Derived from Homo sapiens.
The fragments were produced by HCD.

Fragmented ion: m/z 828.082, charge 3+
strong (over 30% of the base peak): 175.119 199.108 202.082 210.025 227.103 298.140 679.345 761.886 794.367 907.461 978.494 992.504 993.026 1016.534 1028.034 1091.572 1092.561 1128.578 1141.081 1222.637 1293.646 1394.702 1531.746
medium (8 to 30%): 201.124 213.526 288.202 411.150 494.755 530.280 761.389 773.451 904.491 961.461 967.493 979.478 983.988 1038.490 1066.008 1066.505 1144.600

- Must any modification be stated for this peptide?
  No modifications to list.

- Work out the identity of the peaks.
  {"y5": 679.345, "y6": 794.367, "y7": 907.461, "y8": 978.494, "y9": 1091.572, "y10": 1222.637, "y11": 1293.646, "y12": 1394.702, "y13": 1531.746, "y17^2": 992.504, "y18^2": 1028.034, "y19^2": 1092.561, "y20^2": 1141.081, "b2": 202.082, "y8-NH3": 961.461, "y17-NH3^2": 983.988, "b4-NH3": 411.150, "PE-CO internal": 199.108, "PE internal": 227.103, "PEA internal": 298.140}

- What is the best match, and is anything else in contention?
  SNPEAPLEIHTAMLALDQFQEK
Match confidence: high, 99%